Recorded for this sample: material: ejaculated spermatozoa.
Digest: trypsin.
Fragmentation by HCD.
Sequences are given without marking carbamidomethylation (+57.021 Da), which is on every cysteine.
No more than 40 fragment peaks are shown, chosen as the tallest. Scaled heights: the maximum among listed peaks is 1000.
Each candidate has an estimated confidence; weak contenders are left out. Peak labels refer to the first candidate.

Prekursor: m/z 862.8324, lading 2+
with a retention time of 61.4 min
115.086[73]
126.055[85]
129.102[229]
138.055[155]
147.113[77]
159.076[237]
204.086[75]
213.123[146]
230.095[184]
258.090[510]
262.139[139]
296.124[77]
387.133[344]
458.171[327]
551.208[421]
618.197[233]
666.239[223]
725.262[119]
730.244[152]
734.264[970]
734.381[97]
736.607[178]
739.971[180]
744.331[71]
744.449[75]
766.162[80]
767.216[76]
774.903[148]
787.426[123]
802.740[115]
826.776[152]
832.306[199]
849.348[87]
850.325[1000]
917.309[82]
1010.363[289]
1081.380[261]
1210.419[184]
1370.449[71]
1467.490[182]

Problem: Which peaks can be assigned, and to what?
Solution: y7 850.325; y12++ 734.264; int PC 258.090; y4 551.208; int PCE 387.133; int PCEA 458.171; y8 1010.363; y9 1081.380; b2 159.076; int PCEAC 618.197; y1-H2O 129.102; y5 666.239; y7-H2O 832.306; int PC-CO 230.095; y10 1210.419; y12 1467.490; y2 262.139; y12-H2O++ 725.262; y1 147.113; y11 1370.449

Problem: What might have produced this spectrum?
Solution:
- TGVPCEACPSN[Deamidated]CEDK (very high, 99%)

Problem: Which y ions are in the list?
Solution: y1, y2, y4, y5, y7, y8, y9, y10, y11 and y12.